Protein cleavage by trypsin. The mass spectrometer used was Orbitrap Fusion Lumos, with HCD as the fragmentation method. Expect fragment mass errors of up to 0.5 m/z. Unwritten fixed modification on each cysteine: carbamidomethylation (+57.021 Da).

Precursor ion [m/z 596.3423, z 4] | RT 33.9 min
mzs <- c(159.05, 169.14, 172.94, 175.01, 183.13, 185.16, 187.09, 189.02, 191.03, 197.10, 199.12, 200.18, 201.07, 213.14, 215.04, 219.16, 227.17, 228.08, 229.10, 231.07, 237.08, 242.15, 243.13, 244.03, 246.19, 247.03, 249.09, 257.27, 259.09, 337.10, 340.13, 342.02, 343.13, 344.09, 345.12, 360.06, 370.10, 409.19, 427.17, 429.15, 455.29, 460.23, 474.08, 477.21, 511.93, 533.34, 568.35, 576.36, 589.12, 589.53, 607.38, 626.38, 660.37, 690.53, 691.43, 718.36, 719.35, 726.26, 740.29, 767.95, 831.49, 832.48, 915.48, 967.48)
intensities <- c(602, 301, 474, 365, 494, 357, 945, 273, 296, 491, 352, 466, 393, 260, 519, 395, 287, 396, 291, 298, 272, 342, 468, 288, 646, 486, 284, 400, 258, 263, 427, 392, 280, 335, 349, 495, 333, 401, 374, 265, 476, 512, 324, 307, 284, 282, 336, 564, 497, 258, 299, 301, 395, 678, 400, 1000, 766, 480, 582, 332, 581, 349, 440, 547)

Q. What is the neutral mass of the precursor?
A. 2381.340 Da [(m/z − 1.00728) × 4].

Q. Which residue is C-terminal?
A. Residue: lysine (K).

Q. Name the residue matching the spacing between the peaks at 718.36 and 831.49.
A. It works out to 113.13, which fits leucine or isoleucine (L/I) (residue mass 113.08).

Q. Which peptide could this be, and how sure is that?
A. KKLQKPVEIAEDATLEETLVK
How sure: confident
Alternative assignments: nothing close

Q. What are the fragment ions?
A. 246.19: y(2), 460.23: y(4), 533.34: b(9)(2+), 568.35: b(10)(2+), 626.38: b(5), 690.53: b(12)(2+), 718.36: y(6), 831.49: y(7), 832.48: y(7) iso1

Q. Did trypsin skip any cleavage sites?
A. 2 missed, following K1 and K2.